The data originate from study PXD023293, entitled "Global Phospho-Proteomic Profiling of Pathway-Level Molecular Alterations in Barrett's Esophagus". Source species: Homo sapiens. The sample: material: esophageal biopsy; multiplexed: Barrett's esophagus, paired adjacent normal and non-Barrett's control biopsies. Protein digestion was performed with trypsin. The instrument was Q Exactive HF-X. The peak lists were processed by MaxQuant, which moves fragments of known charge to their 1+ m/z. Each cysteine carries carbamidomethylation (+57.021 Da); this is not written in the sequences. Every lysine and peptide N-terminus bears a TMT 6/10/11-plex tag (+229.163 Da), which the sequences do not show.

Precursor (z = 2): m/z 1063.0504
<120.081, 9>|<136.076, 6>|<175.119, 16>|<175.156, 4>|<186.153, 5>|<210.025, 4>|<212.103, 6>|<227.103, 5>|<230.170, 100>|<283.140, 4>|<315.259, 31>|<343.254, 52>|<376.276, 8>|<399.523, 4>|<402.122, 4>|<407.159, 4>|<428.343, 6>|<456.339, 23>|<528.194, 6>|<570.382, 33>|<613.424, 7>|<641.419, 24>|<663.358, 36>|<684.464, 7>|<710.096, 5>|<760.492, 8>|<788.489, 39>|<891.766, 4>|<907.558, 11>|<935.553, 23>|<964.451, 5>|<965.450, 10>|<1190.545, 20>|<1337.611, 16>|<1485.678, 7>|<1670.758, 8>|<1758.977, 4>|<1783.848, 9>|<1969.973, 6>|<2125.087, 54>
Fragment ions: 175.119 is y1 +R; 663.358 is y5; 964.451 is y8 +GED; 1190.545 is y10 +PE; 1337.611 is y11 +F; 343.254 is b1 +I; 456.339 is b2 +I; 570.382 is b3 +N; 641.419 is b4 +A; 788.489 is b5 +F; 935.553 is b6 +F; 315.259 is a1; 428.343 is a2; 613.424 is a4; 760.492 is a5; 907.558 is a6; 2125.087 is parent; 227.103 is int(PE); 528.194 is int(PEGED); 120.081 is F immonium; 230.170 is intact tag
Putative IDs:
* IINAFFPEGEDQVNFR: 0.99
Molecular formula: C95[13C]4H146N23[15N]O28
Precursor mass error: +0.9 ppm
Bonds covered: 9 of 15
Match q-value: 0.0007
From protein: Calcineurin B homologous protein 1 (CHP1, Q99653)